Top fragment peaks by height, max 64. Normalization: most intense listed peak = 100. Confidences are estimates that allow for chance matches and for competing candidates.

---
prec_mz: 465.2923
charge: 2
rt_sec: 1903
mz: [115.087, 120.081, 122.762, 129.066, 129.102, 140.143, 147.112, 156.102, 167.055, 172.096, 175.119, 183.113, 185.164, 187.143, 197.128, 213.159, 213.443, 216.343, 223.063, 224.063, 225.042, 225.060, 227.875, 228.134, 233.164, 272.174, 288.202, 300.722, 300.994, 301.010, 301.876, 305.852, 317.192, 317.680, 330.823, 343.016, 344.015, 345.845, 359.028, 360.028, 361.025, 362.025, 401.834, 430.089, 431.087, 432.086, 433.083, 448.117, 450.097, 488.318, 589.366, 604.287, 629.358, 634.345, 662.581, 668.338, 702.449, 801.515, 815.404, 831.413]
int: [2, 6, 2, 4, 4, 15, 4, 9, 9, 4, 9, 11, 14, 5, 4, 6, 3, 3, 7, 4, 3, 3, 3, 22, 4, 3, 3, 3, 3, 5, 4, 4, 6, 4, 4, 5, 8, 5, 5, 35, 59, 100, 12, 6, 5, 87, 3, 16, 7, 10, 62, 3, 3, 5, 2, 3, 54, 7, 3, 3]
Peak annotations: 175.12 y1 +R, 288.20 y2 +I, 488.32 y3 +K[Lactyl], 589.37 y4 +T, 702.45 y5 +I, 801.52 y6 +V, 129.07 b2 +GA, 228.13 b3 +V
Sequence: GAVITK[Lactyl]IR
Assignment confidence: 90%
Modifications: lactylation on K6 | Calculated mass: 928.5706 Da | Precursor mass error: -0.6 ppm | Cleavages seen: 6 of 7 | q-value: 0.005 | Neutral mass: 928.570 Da

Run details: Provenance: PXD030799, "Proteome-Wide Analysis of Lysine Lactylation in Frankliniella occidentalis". The sample analysed here came from Frankliniella sp. BIOUG14947-G11. Conditions of this sample: material: whole insect; extract: anti-lactyllysine immunoaffinity enrichment. The digest was prepared with trypsin. Spectra from Q Exactive HF, fragmentation method HCD.